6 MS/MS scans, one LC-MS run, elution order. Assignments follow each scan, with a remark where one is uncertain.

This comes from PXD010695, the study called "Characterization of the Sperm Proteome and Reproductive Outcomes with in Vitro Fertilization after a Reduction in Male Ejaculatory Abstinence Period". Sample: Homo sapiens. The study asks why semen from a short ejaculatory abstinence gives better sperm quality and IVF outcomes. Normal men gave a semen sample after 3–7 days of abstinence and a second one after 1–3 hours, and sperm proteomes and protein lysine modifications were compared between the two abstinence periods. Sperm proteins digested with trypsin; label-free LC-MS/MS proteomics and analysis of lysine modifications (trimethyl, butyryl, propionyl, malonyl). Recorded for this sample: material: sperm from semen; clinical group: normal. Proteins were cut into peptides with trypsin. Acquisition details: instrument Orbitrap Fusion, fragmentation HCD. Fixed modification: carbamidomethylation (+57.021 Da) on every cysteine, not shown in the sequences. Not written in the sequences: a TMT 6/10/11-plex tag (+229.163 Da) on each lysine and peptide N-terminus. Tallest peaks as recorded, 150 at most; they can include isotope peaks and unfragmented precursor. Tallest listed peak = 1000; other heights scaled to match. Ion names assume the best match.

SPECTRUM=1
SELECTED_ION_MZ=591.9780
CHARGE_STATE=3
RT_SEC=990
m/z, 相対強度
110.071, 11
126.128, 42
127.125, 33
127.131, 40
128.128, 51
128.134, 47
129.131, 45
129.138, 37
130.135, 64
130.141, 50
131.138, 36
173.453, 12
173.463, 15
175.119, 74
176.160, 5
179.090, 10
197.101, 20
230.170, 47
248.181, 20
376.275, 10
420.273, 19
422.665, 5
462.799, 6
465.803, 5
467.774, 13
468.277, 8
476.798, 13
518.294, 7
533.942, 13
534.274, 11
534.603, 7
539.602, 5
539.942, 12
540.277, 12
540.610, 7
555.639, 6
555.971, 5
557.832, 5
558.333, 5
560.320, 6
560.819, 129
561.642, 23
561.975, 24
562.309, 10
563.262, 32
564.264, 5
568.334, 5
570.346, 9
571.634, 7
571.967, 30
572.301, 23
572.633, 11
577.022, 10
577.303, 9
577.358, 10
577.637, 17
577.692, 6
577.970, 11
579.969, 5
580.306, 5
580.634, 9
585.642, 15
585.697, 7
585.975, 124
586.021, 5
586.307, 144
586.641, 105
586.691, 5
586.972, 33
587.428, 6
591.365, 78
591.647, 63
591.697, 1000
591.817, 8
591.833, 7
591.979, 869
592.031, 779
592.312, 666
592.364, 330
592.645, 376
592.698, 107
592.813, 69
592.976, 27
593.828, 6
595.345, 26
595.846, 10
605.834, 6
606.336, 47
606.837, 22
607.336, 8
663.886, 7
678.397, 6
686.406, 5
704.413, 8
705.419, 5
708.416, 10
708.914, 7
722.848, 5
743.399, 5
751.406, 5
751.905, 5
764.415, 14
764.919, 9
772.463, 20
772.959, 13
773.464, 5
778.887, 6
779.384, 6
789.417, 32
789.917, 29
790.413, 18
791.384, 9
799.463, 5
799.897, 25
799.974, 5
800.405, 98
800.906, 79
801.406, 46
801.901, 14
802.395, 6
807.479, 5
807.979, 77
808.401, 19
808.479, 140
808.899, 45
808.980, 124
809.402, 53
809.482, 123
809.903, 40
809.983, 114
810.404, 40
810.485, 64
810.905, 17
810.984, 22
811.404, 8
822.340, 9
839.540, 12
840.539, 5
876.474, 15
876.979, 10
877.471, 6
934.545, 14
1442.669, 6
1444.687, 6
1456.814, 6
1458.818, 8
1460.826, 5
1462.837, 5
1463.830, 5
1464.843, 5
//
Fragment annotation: none made
Top hit: no confident match

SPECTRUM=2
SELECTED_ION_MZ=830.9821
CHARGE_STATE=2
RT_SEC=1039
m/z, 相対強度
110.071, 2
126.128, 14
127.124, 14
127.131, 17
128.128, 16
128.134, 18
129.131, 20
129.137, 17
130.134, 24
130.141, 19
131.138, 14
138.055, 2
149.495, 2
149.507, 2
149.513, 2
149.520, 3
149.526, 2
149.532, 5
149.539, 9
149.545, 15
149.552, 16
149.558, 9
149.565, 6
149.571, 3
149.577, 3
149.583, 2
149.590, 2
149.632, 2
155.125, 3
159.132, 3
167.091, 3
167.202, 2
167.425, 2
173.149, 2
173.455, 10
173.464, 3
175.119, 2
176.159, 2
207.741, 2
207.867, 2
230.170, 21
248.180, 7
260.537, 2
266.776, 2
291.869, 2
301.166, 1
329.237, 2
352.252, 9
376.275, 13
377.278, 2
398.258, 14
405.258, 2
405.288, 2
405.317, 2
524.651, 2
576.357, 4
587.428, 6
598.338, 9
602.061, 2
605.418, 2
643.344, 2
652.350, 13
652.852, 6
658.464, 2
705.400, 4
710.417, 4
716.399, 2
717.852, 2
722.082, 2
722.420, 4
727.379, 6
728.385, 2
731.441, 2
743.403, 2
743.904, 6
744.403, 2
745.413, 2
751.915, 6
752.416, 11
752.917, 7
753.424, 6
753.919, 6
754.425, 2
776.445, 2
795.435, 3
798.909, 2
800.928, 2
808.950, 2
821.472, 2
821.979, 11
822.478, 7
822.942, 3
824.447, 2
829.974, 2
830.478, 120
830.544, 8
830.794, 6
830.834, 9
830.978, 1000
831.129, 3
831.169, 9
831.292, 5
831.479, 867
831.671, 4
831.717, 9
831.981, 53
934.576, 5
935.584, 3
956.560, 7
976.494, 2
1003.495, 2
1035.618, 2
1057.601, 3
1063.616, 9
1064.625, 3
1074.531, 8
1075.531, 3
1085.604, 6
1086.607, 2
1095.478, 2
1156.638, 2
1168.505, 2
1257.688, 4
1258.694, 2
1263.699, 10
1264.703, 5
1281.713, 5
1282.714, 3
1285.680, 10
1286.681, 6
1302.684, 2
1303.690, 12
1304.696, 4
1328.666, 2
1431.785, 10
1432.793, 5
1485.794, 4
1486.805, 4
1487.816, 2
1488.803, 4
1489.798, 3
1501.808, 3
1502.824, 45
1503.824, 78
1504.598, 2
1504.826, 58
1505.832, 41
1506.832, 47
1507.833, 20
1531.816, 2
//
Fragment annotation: 376.28 = y1 +K | 576.36 = y3 +AE | 705.40 = y4 +E | 1003.50 = y6 +FE(na) | 1074.53 = y7 +A | 587.43 = b1 +K | 658.46 = b2 +A | 956.56 = b4 +FE(na) | 1085.60 = b5 +E | 1156.64 = b6 +A | 1285.68 = b7 +E | 643.34 = b7++ | 1057.60 = a5 | 1257.69 = a7 | 821.98 = precursor-H2O++ | 830.98 = precursor++ | 230.17 = cleaved tag | 126.13 = reporter | 127.12 = reporter | 127.13 = reporter | 128.13 = reporter | 128.13 = reporter | 129.13 = reporter | 129.14 = reporter | 130.13 = reporter | 130.14 = reporter | 131.14 = reporter | 377.28 = y1 13C | 822.48 = precursor-H2O++ 13C | 1075.53 = y7 13C | 1086.61 = b5 13C | 1258.69 = a7 13C | 1286.68 = b7 13C
Top hit: KAFEEAEK plus a sodium ion in place of a proton (+21.982 Da), site not determined - about even, 40%; or another sequence or form - about even, 60%

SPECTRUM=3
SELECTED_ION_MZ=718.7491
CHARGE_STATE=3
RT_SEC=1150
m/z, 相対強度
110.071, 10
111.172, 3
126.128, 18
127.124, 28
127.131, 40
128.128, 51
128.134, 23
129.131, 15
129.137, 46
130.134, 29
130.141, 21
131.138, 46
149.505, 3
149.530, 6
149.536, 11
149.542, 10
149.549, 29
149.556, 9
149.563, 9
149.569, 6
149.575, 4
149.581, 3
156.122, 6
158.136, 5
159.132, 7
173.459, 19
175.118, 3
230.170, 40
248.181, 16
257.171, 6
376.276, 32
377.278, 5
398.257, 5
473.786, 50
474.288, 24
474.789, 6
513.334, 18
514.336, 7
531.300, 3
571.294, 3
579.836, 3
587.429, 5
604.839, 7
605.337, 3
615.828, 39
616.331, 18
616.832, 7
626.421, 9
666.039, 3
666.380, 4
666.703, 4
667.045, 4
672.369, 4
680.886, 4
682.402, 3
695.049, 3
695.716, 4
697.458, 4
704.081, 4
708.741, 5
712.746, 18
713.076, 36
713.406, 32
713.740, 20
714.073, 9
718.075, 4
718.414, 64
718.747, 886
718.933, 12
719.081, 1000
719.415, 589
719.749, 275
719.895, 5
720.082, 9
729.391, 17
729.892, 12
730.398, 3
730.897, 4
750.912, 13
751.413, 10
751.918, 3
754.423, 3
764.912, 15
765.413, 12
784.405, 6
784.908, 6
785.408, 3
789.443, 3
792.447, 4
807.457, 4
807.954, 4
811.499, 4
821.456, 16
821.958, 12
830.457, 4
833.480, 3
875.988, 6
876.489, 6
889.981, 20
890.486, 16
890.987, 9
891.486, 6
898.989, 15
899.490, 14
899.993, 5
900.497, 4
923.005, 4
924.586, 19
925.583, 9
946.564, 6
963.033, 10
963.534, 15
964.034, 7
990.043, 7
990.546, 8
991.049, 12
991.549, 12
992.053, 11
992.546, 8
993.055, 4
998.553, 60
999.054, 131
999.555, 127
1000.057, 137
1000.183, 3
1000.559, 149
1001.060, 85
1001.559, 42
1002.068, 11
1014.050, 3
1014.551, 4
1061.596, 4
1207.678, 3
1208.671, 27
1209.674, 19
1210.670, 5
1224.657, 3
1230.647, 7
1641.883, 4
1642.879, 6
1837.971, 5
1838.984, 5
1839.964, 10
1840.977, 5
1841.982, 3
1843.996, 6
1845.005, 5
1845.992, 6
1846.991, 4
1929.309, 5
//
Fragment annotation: 376.28 = y1 +K | 513.33 = y2 +H | 257.17 = y2++ | 626.42 = y3 +L | 697.46 = y4 +A | 811.50 = y5 +N | 924.59 = y6 +L | 1061.60 = y7 +D(na) | 531.30 = y7++ | 1224.66 = y8 +Y | 784.41 = y11++ +SQQ | 587.43 = b1 +K | 1230.65 = b6 | 615.83 = b6++ | 672.37 = b7++ +L | 729.39 = b8++ +N | 764.91 = b9++ +A | 1641.88 = b10 +L | 821.46 = b10++ | 889.98 = b11++ +H | 712.75 = precursor-H2O+++ | 713.08 = precursor-NH3+++ | 718.75 = precursor+++ | 110.07 = imm(H) | 230.17 = cleaved tag | 126.13 = reporter | 127.12 = reporter | 127.13 = reporter | 128.13 = reporter | 128.13 = reporter | 129.13 = reporter | 129.14 = reporter | 130.13 = reporter | 130.14 = reporter | 131.14 = reporter | 377.28 = y1 13C | 514.34 = y2 13C | 616.33 = b6++ 13C | 616.83 = b6++ 13C2 | 713.41 = precursor-NH3+++ 13C | 713.74 = precursor-NH3+++ 13C2 | 714.07 = precursor-NH3+++ 13C3 | 719.08 = precursor+++ 13C | 719.42 = precursor+++ 13C2 | 719.75 = precursor+++ 13C3 | 729.89 = b8++ 13C | 730.40 = b8++ 13C2 | 730.90 = b8++ 13C3 | 765.41 = b9++ 13C | 784.91 = y11++ 13C | 785.41 = y11++ 13C2 | 821.96 = b10++ 13C | 890.49 = b11++ 13C | 890.99 = b11++ 13C2 | 891.49 = b11++ 13C3 | 925.58 = y6 13C | 1642.88 = b10 13C
Top hit: KSQQYDLNALHK plus a sodium ion in place of a proton (+21.982 Da), site not determined - highly likely, 90%

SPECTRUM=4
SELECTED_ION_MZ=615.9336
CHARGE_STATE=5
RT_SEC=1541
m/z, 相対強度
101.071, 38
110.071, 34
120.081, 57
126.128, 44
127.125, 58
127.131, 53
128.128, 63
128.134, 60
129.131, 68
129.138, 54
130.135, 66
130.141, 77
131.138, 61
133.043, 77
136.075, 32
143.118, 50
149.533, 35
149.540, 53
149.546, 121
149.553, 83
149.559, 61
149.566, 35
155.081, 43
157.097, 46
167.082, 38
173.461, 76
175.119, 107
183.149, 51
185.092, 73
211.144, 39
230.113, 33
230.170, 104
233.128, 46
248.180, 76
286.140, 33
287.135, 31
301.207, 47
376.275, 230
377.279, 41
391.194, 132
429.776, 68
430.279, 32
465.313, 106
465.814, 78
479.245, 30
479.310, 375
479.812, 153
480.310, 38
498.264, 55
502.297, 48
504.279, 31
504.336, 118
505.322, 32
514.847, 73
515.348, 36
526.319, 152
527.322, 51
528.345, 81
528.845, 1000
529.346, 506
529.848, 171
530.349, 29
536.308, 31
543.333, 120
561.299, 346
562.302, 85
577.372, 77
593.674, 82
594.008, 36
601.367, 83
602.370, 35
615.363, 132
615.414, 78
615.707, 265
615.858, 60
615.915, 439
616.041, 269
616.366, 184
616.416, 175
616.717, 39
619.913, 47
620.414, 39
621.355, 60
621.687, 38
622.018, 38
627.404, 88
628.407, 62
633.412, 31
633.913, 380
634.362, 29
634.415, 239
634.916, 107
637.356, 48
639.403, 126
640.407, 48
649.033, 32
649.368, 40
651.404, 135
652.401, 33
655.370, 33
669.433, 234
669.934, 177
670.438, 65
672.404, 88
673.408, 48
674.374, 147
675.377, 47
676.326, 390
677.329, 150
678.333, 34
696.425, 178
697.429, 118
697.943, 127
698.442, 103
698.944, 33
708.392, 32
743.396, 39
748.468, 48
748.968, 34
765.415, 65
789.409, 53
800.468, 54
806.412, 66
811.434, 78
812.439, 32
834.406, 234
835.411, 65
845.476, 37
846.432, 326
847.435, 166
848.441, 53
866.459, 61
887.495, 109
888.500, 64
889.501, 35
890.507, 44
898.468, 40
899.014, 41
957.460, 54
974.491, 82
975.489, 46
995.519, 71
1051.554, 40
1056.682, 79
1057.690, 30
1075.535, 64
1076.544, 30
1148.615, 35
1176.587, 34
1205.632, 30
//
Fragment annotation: 175.12 = y1 +R | 391.19 = y3 +SE | 504.28 = y4 +L | 561.30 = y5 +G | 676.33 = y6 +D | 789.41 = y7 +L | 846.43 = y8 +G | 974.49 = y9 +Q | 1075.54 = y10 +T | 1176.59 = y11 +T | 429.78 = b4++ | 479.31 = b5++ +V | 1056.68 = b6 +V | 528.85 = b6++ | 577.37 = b7++ +P | 633.91 = b8++ +L | 669.43 = b9++ +A | 697.94 = b10++ +G | 748.47 = b11++ +T | 899.01 = b14++ +DGE | 287.14 = y2-NH3 | 957.46 = y9-NH3 | 890.51 = b14-NH3++ | 157.10 = internal-GV | 183.15 = internal-PL-CO | 211.14 = internal-PL | 230.11 = internal-TQ | 286.14 = internal-GLD | 101.07 = imm(Q) | 230.17 = cleaved tag | 126.13 = reporter | 127.13 = reporter | 127.13 = reporter | 128.13 = reporter | 128.13 = reporter | 129.13 = reporter | 129.14 = reporter | 130.14 = reporter | 130.14 = reporter | 131.14 = reporter | 430.28 = b4++ 13C | 479.81 = b5++ 13C | 480.31 = b5++ 13C2 | 529.35 = b6++ 13C | 529.85 = b6++ 13C2 | 530.35 = b6++ 13C3 | 562.30 = y5 13C | 634.42 = b8++ 13C | 634.92 = b8++ 13C2 | 669.93 = b9++ 13C | 670.44 = b9++ 13C2 | 677.33 = y6 13C | 678.33 = y6 13C2 | 698.44 = b10++ 13C | 698.94 = b10++ 13C2 | 748.97 = b11++ 13C | 847.44 = y8 13C | 848.44 = y8 13C2 | 975.49 = y9 13C | 1057.69 = b6 13C | 1076.54 = y10 13C
Top hit: VDKGVVPLAGTDGETTTQGLDGLSER via the M+2 peak - almost certain, 99%
Elemental formula: C125[13C]8H223N33[15N]2O47
Share of listed intensity explained: 51%
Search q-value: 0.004
Protein: Fructose-bisphosphate aldolase C (ALDOC, P09972)
Order not fixed by the main ion series: V1-G4, D12-E14, S24-E25

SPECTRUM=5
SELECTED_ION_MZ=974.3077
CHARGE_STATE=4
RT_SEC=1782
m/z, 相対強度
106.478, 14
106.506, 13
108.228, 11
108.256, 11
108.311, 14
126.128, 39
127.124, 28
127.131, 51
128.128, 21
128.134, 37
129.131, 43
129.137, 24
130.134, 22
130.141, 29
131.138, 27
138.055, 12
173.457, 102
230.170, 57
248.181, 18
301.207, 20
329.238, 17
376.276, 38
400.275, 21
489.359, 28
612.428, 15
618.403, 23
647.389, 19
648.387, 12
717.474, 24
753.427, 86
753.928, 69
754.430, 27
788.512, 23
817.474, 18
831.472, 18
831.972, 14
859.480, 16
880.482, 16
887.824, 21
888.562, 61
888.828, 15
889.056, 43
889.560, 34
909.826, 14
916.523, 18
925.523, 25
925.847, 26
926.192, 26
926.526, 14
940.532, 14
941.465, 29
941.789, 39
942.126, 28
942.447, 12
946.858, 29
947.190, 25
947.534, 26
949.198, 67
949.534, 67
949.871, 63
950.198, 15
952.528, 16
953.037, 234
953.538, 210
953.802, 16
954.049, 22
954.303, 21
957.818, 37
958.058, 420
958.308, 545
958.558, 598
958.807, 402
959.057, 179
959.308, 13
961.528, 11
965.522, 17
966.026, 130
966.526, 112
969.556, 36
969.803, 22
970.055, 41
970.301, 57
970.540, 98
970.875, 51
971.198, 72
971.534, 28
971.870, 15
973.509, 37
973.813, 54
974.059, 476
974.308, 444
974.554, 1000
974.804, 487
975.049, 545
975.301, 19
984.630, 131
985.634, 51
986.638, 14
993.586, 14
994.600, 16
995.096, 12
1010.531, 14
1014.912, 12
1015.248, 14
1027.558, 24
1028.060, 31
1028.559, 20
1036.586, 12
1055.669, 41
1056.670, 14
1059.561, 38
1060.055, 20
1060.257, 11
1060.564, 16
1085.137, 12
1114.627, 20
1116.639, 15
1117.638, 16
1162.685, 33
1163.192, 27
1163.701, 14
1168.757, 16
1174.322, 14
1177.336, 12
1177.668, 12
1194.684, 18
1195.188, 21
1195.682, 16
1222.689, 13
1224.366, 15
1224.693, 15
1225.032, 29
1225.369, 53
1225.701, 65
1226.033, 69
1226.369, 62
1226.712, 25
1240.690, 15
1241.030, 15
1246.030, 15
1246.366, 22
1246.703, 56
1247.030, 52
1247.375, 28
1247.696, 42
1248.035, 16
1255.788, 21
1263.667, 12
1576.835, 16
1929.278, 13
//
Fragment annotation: 376.28 = y1 +K | 489.36 = y2 +L | 618.40 = y3 +E | 717.47 = y4 +V | 788.51 = y5 +A | 984.63 = y7 +PV | 1055.67 = y8 +A | 1168.76 = y9 +L | 1255.79 = y10 +S | 888.56 = y12++ +KY | 994.60 = y14++ +PD | 1116.64 = y16++ +PM(ox) | 1194.68 = y18++ +GV | 301.21 = b1 +A | 400.28 = b2 +V | 612.43 = b4 +VL | 647.39 = b10++ | 753.43 = b12++ +PD | 831.47 = b14++ +GV | 1059.56 = b18++ | 946.86 = b22+++ | 970.54 = b23+++ +A | 1162.69 = y18-CH4SO++ | 958.06 = precursor-CH4SO++++ | 969.56 = precursor-H2O++++ | 969.80 = precursor-NH3++++ | 974.06 = precursor++++ | 230.17 = cleaved tag | 126.13 = reporter | 127.12 = reporter | 127.13 = reporter | 128.13 = reporter | 128.13 = reporter | 129.13 = reporter | 129.14 = reporter | 130.13 = reporter | 130.14 = reporter | 131.14 = reporter | 753.93 = b12++ 13C | 754.43 = b12++ 13C2 | 831.97 = b14++ 13C | 889.06 = y12++ 13C | 889.56 = y12++ 13C2 | 947.19 = b22+++ 13C | 958.31 = precursor-CH4SO++++ 13C | 958.56 = precursor-CH4SO++++ 13C2 | 958.81 = precursor-CH4SO++++ 13C3 | 970.06 = precursor-NH3++++ 13C | 970.30 = precursor-NH3++++ 13C2 | 970.88 = b23+++ 13C | 974.31 = precursor++++ 13C | 974.55 = precursor++++ 13C2 | 974.80 = precursor++++ 13C3 | 985.63 = y7 13C | 986.64 = y7 13C2 | 995.10 = y14++ 13C | 1056.67 = y8 13C | 1060.06 = b18++ 13C | 1060.56 = b18++ 13C2 | 1163.19 = y18-CH4SO++ 13C | 1163.70 = y18-CH4SO++ 13C2 | 1195.19 = y18++ 13C | 1195.68 = y18++ 13C2
Top hit: AVVLMSHLGRPDGVPM(ox)PDKYSLAPVAVELK via the M+1 peak - highly likely, 95%
Elemental formula: C168[13C]12H297N40[15N]3O47S2
Share of listed intensity explained: 64%
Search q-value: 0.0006
Protein: Phosphoglycerate kinase 2 (PGK2, P07205)
Order not fixed by the main ion series: V3-L4, M5-R10, P11-D12, G13-V14, P15-M16, P17-D18, K19-Y20, P24-V25

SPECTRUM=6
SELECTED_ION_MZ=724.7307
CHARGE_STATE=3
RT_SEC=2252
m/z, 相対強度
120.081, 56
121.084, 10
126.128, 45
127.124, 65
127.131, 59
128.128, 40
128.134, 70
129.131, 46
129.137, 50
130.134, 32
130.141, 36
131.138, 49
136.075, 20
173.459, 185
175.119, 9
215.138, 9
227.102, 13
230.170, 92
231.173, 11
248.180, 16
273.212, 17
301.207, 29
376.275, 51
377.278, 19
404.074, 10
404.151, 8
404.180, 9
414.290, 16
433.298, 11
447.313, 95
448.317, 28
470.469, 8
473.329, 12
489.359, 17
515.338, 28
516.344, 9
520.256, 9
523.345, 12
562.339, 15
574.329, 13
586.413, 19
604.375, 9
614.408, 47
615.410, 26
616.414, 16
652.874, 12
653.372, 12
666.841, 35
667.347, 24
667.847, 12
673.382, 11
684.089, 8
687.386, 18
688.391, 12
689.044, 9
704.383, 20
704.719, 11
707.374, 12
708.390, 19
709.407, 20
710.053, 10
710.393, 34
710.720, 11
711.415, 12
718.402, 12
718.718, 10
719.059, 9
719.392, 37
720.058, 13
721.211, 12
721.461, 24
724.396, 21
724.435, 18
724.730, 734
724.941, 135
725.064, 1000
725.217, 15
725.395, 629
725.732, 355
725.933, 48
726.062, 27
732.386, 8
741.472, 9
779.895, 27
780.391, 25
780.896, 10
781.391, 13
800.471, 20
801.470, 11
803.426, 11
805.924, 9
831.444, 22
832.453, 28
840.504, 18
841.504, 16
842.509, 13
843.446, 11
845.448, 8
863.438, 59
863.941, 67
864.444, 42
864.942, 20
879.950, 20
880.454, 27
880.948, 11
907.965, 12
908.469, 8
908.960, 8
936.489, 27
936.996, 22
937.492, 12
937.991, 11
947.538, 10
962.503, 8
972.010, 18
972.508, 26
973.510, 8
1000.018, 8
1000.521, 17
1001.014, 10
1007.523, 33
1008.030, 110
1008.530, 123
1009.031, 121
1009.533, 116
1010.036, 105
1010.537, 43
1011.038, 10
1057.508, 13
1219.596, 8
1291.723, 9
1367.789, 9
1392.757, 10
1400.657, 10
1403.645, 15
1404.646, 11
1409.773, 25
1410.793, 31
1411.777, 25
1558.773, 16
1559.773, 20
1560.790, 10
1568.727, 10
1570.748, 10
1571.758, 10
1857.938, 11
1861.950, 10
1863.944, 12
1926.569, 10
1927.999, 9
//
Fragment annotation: none made
Top hit: unknown